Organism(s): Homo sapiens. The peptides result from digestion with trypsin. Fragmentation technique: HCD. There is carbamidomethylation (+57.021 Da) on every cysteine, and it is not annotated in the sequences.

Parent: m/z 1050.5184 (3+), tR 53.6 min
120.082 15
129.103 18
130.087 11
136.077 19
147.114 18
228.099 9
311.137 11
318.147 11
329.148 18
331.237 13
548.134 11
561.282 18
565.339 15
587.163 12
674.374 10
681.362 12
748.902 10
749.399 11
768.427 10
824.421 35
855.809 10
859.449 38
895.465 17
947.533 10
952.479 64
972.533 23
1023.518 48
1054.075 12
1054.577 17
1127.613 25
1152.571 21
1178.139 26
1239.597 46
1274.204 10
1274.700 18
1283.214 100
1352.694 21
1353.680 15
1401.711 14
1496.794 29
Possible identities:
#1 ATYLPQ(+0.98)LTTEKVGSFCLSEAGAGSDSFALK, 80%
#2 ATYLPQLTTEKVGSFCLSEAGAGSDSFALK selected as M+1, 10%
The extra dalton could be deamidation or an isotope peak.
Species: Homo sapiens
Assigned peaks (first sequence):
120.082 F immonium
129.103 y(1)-H2O
130.087 y(1)-NH3
136.077 Y immonium
147.114 y(1)
318.147 b(3)-H2O
329.148 int(EAGA)
331.237 y(3)
565.339 y(5)
749.399 y(7)-H2O
824.421 y(8)
895.465 y(9)
952.479 y(10)
1023.518 y(11)
1152.571 y(12)
1239.597 y(13)
1352.694 y(14)